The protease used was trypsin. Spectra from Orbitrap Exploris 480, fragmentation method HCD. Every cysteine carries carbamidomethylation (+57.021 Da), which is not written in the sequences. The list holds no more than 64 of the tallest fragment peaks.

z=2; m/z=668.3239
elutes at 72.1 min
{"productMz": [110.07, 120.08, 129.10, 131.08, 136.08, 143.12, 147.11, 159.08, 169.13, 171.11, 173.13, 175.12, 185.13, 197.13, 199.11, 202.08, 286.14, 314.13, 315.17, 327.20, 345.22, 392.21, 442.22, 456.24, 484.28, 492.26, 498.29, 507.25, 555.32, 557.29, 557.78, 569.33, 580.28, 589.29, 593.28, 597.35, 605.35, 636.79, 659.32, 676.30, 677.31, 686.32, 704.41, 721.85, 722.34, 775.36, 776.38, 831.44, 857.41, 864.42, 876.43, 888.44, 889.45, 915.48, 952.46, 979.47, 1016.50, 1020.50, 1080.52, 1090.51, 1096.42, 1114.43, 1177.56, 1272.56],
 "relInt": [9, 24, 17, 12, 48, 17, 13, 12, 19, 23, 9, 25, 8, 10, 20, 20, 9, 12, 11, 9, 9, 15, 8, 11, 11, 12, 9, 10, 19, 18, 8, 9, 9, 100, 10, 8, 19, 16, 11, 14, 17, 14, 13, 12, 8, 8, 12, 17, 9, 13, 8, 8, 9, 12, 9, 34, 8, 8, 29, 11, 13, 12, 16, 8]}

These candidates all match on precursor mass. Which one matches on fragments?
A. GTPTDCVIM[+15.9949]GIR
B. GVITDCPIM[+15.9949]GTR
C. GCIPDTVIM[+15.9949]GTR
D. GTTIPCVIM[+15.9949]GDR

A, which is GTPTDCVIM[+15.9949]GIR.

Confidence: 99%
Identified fragments: y1 = 175.12, y3 = 345.22, y4 = 492.26, y5 = 605.35, y6 = 704.41, y8 = 979.47, y9 = 1080.52, y10 = 1177.56, y10^2 = 589.29, b2 = 159.08, y10-CH4SO^2 = 557.29, y10-H2O^2 = 580.28, a2 = 131.08, prec-H2O^2 = 659.32, PTD internal = 314.13